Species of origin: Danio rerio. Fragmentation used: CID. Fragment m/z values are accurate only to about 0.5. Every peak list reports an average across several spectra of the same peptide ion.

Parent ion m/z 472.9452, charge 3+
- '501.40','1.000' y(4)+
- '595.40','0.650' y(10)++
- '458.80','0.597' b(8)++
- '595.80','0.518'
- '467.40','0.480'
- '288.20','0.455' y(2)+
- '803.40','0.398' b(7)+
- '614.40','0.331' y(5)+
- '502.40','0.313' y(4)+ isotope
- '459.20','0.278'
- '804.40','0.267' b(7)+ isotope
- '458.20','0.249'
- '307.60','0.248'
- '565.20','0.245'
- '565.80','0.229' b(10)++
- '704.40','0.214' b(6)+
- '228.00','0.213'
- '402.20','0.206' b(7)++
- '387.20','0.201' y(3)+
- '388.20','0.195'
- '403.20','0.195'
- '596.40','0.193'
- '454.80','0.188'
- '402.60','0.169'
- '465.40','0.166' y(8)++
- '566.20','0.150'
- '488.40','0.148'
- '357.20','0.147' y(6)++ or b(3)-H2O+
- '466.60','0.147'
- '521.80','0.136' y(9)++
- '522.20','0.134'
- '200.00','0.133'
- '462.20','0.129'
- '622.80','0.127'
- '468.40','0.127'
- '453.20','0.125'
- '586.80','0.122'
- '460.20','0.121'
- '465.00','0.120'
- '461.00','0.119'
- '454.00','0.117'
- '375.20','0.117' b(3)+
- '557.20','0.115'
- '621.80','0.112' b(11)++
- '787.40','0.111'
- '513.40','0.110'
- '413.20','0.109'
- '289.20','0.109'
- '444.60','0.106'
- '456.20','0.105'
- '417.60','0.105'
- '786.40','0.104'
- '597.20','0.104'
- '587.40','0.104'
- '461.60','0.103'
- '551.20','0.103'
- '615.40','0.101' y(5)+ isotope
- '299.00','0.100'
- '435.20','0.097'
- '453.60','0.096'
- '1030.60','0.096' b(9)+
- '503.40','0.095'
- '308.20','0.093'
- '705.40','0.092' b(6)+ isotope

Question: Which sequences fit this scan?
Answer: NLFLSEVLNVIR
Est. probability: 0.99
Other contenders: none found

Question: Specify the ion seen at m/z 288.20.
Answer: At m/z 288.20 the ion is y(2)+, which denotes the last 2 residues (IR), charge 1+.